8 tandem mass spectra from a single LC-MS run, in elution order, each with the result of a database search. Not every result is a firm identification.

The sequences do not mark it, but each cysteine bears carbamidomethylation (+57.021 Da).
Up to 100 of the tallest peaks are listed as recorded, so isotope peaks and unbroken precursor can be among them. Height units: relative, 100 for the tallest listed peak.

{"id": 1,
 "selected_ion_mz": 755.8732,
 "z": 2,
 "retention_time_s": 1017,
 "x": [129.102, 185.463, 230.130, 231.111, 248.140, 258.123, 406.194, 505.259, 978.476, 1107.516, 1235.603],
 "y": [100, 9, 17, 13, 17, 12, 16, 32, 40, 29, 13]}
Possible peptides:
  QFKETTGVDVSGDK (90%)
Share of listed intensity explained: 87%
Cleavages seen: 5 of 13
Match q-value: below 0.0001
Annotated peaks:
  129.10 y1-H2O
  248.14 a2
  258.12 b2-H2O
  406.19 y4
  505.26 y5
  978.48 y10
  1107.52 y11
  1235.60 y12

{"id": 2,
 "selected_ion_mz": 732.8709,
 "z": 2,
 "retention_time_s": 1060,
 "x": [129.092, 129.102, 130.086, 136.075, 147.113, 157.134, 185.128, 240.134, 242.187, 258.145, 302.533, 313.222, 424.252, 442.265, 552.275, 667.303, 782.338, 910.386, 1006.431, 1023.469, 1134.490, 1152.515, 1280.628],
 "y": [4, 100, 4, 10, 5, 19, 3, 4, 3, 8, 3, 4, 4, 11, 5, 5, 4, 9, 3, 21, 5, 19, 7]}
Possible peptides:
  ALKELQDDGGYQK (99%)
Share of listed intensity explained: 92%
Cleavages seen: 8 of 12
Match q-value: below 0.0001
Annotated peaks:
  129.10 y1-H2O
  130.09 y1-NH3
  136.08 imm(Y)
  147.11 y1
  157.13 a2
  185.13 b2
  242.19 int(LK)
  258.15 y2-NH3
  313.22 b3
  424.25 b4-H2O
  442.27 b4
  552.28 y5
  667.30 y6
  782.34 y7
  910.39 y8
  1023.47 y9
  1134.49 y10-H2O
  1152.52 y10

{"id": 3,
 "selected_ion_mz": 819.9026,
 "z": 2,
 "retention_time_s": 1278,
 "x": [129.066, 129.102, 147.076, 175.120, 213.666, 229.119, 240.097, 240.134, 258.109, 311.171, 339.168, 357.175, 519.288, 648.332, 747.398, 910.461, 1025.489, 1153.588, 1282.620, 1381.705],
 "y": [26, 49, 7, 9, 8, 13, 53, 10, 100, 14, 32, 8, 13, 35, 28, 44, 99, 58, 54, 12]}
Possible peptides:
  EQVEKDYVESTGVR (99%)
Share of listed intensity explained: 83%
Cleavages seen: 9 of 13
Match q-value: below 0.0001
Annotated peaks:
  175.12 y1
  229.12 int(VE)
  240.10 b2-H2O
  258.11 b2
  339.17 b3-H2O
  357.18 b3
  519.29 y5
  648.33 y6
  747.40 y7
  910.46 y8
  1025.49 y9
  1153.59 y10
  1282.62 y11
  1381.71 y12

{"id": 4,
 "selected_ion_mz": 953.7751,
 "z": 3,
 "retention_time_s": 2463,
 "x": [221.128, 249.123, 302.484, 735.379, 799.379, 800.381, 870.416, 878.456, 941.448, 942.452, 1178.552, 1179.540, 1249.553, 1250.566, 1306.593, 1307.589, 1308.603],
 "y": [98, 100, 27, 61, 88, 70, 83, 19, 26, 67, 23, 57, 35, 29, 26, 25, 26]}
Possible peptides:
  TFIASEREEDAGPTNNWAAPAEM[Oxidation]HAK (90%)
Share of listed intensity explained: 77%
Cleavages seen: 6 of 25
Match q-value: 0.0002
Annotated peaks:
  221.13 a2
  249.12 b2
  735.38 y7-CH4SO
  799.38 y7
  800.38 y7 isotope
  870.42 y8
  941.45 y9
  1179.54 b22 2+
  1306.59 b12
  1307.59 b12 isotope
  1308.60 b12 2nd isotope

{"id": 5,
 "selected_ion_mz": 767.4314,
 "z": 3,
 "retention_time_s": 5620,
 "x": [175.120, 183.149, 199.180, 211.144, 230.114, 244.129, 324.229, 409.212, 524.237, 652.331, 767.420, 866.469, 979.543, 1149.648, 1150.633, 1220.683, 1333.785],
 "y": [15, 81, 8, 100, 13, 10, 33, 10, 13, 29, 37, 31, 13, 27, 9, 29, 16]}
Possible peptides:
  LPLIDDDGKLAGLITIKDFDK (50%)
  LPLVDDEGKLAGLITIKDFDK (50%)
More than one sequence is compatible with the scan.
Annotated peaks (top candidate):
  183.15 a2
  211.14 b2
  244.13 y2-H2O
  324.23 b3
  409.21 y3
  524.24 y4
  652.33 y5
  866.47 y7
  979.54 y8
  1149.65 y10
  1220.68 y11
  1333.79 y12

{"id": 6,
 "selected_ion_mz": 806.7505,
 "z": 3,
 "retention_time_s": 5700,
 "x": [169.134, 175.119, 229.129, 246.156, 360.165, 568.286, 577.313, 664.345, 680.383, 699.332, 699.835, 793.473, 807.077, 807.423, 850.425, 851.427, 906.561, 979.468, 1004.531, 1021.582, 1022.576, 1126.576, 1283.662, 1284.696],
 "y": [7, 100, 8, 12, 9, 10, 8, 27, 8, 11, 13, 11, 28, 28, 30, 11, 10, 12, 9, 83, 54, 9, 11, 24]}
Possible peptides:
  RPVAQQLIDFDREWSSLMAR (99%)
Share of listed intensity explained: 69%
Cleavages seen: 11 of 19
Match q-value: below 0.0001
Annotated peaks:
  175.12 y1
  229.13 y2-NH3
  246.16 y2
  568.29 y9 2+
  577.31 y5
  664.35 y6
  680.38 b6
  699.33 y11 2+
  699.84 y11 2+ isotope
  793.47 b7
  850.43 y7
  851.43 y7 isotope
  906.56 b8
  979.47 y8
  1021.58 b9
  1283.66 b11

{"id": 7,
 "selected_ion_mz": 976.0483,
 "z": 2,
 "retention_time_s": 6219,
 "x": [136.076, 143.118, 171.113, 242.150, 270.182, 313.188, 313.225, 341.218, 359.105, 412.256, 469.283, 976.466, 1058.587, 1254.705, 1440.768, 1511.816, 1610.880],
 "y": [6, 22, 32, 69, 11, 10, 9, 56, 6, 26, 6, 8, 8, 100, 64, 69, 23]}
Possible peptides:
  VAAVVAGEPVNLIETLAER (90%)
Share of listed intensity explained: 88%
Cleavages seen: 7 of 18
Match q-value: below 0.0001
Annotated peaks:
  143.12 a2
  171.11 b2
  242.15 b3
  270.18 int(AVV)
  313.23 a4
  341.22 b4
  1058.59 y9
  1254.71 y11
  1440.77 y13
  1511.82 y14
  1610.88 y15

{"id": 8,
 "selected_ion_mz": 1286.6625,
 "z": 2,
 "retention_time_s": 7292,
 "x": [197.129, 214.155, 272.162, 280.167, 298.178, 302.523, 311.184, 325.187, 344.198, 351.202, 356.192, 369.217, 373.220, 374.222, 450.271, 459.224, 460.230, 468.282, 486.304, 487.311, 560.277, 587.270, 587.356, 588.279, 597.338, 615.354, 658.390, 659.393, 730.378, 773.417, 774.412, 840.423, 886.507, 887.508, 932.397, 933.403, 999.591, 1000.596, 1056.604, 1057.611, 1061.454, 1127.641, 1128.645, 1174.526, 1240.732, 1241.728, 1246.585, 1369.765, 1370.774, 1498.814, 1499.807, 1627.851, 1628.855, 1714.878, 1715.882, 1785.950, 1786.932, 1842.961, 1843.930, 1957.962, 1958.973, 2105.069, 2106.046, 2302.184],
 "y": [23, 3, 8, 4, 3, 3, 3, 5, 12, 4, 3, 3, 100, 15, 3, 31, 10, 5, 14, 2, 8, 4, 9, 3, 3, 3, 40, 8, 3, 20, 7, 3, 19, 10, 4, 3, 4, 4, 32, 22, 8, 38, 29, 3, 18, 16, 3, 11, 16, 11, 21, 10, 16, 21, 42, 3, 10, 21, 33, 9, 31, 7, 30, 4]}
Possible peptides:
  VATPVFDGASEEEIAGLLDATIPTR (99%)
Share of listed intensity explained: 81%
Cleavages seen: 20 of 24
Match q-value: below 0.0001
Annotated peaks:
  197.13 int(PV)
  272.16 b3
  280.17 int(TPV-H2O)
  298.18 int(TPV)
  344.20 int(PVF)
  351.20 b4-H2O
  356.19 y3-NH3
  369.22 b4
  373.22 y3
  374.22 y3 isotope
  450.27 b5-H2O
  459.22 int(PVFD)
  460.23 int(PVFD) isotope
  468.28 b5
  486.30 y4
  487.31 y4 isotope
  587.36 y5
  597.34 b6-H2O
  615.35 b6
  658.39 y6
  659.39 y6 isotope
  730.38 b7
  773.42 y7
  840.42 b9-H2O
  886.51 y8
  887.51 y8 isotope
  999.59 y9
  1000.60 y9 isotope
  1056.60 y10
  1057.61 y10 isotope
  1127.64 y11
  1128.65 y11 isotope
  1240.73 y12
  1241.73 y12 isotope
  1369.77 y13
  1370.77 y13 isotope
  1498.81 y14
  1499.81 y14 isotope
  1627.85 y15
  1628.86 y15 isotope
  1714.88 y16
  1715.88 y16 isotope
  1785.95 y17
  1842.96 y18
  1957.96 y19
  2105.07 y20

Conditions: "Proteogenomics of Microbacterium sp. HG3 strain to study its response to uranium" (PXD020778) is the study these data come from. The biological source of the sample is Microbacterium sp. Sample details: strain: HG3. Proteolysis: trypsin. The experiment used Q Exactive HF as its mass spectrometer.